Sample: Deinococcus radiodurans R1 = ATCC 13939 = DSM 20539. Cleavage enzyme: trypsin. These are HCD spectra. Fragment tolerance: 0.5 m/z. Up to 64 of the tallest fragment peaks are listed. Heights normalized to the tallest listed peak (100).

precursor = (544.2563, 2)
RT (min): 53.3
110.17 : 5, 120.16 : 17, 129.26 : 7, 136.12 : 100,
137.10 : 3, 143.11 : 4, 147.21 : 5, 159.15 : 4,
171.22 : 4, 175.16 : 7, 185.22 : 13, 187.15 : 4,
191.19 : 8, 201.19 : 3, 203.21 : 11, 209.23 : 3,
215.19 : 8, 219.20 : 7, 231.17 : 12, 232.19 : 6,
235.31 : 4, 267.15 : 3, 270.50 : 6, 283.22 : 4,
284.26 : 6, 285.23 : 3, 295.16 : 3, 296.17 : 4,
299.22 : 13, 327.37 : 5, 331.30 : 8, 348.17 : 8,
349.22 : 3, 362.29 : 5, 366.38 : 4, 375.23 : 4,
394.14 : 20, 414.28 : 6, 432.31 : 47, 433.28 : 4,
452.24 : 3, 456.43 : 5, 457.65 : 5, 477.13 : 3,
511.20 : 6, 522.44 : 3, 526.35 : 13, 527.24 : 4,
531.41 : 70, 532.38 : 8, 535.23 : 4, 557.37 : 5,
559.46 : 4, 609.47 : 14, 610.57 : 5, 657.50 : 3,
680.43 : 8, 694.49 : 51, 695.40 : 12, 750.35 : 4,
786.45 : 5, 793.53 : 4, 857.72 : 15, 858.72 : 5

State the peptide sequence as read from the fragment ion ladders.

The precursor m/z of 544.2563 at charge 2+ translates to a neutral mass of 1086.498 Da.

From the C-terminus, the y series, with water plus one proton (19.018) as its origin:
y1 175.16: +156.14 = R
y2 232.19: +57.03 = G
y3 331.30: +99.11 = V
y4 432.31: +101.01 = T
y5 531.41: +99.10 = V
y6 694.49: +163.08 = Y
y7 857.72: +163.23 = Y
Delta (MH+ - last y): 229.79 = possibly D + D, or E + T, or M + V (order not shown)

Take a proton (1.007) as the start and read the b series from the N-terminus:
b2 231.17: +230.16 = possibly D + D, or E + T, or M + V (order not shown)
b3 394.14: +162.97 = Y
b4 557.37: +163.23 = Y

Partial sequence: [230.16]YYVTVGR.

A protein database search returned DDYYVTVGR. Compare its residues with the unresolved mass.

The gap of 230.16 is DD, calculated 230.054.
The peptide's calculated mass is 1086.498 Da.

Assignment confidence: 0.99
Annotated peaks:
- 136.12: Y immonium
- 175.16: y1
- 203.21: a2
- 215.19: y2-NH3
- 231.17: b2
- 232.19: y2
- 331.30: y3
- 394.14: b3
- 414.28: y4-H2O
- 432.31: y4
- 433.28: y4 M+1
- 531.41: y5
- 532.38: y5 M+1
- 557.37: b4
- 694.49: y6
- 695.40: y6 M+1
- 857.72: y7
- 858.72: y7 M+1